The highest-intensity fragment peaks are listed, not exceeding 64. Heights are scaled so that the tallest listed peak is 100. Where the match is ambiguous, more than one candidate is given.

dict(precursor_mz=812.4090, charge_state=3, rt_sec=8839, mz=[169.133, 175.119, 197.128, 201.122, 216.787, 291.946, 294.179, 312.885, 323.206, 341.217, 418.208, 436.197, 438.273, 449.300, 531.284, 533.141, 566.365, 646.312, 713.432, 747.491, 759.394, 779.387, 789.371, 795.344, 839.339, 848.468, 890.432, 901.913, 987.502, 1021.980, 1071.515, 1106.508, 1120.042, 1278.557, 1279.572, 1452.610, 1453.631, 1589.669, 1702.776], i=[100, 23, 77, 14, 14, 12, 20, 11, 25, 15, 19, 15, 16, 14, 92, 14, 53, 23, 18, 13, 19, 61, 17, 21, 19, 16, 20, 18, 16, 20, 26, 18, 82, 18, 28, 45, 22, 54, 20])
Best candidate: VPPVLQVLHC[Propionamide]GDESMLDIGGER - probable
Monoisotopic mass: 2434.1985 Da; Error: +2.8 ppm; Explained intensity: 66%; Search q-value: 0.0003; Protein: Probable ATP-dependent RNA helicase DDX41 (Ddx41, Q91VN6); Neutral mass: 2434.205 Da; Order not fixed by the main ion series: V1-P2, L5-V7, G11-D12, E13-S14, G19-E21
Assignments:
mz,ion
169.133,a2
175.119,y1
197.128,b2
294.179,b3
341.217,int(VLQ)
418.208,y4
531.284,y5
646.312,y6
759.394,y7
795.344,y14²⁺
890.432,y8
1021.980,y18²⁺
1071.515,y19²⁺
1106.508,y10
1120.042,y20²⁺
1278.557,y12
1279.572,y12+i
1452.610,y13
1589.669,y14
1702.776,y15

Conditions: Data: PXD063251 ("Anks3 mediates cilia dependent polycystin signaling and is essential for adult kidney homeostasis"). The sample analysed here came from Mus musculus. Recorded for this sample: strain: Pkd1 flox/flox; Pax8rtTA; TetOCre; material: primary kidney cell culture; extract: anti-Anks3 immunoprecipitate, 75 kDa gel band. Protein digestion was performed with trypsin. Data acquired on Q Exactive Plus.